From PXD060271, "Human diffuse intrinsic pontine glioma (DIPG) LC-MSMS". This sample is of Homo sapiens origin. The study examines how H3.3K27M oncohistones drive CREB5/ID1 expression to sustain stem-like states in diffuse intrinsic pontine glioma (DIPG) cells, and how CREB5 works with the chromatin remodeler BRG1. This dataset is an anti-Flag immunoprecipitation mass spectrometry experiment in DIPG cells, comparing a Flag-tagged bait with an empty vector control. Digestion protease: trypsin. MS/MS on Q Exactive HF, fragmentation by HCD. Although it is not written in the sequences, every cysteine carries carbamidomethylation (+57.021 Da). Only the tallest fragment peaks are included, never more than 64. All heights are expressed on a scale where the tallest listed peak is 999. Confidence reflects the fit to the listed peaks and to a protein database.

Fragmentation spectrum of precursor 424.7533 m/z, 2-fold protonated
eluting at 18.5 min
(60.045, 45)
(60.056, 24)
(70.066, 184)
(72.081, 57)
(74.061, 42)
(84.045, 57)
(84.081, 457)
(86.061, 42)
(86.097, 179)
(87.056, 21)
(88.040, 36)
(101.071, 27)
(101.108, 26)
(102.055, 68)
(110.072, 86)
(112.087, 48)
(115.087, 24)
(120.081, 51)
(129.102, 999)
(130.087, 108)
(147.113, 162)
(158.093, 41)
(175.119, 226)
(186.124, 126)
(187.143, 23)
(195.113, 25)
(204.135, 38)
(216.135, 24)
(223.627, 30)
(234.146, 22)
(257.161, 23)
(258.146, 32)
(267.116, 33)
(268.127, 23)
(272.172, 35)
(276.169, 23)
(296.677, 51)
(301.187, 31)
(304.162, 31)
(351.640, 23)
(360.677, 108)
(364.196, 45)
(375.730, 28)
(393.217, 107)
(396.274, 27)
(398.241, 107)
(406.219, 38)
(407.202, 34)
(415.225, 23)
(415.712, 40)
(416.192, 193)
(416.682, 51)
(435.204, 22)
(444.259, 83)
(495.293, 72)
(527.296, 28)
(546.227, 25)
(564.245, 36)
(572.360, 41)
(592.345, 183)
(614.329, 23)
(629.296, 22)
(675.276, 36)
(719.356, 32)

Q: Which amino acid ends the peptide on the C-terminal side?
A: That is lysine (K).

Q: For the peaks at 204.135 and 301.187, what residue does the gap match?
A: The gap amounts to 97.052; the matching residue is proline (P) at residue mass 97.053.

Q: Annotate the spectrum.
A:
- Imm-P, 70.066
- Imm-K-NH3, 84.081
- a2, 101.071
- Imm-K, 101.108
- y1-H2O, 129.102
- y1-NH3, 130.087
- y1, 147.113
- y2-H2O, 186.124
- y2, 204.135
- b3, 257.161
- y6++, 296.677
- y3, 301.187
- y4, 398.241
- y5, 495.293
- y6, 592.345

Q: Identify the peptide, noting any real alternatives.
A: {"AGKPPPPGK": "99%"}

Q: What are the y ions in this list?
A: y1, y2, y3, y4, y5 and y6.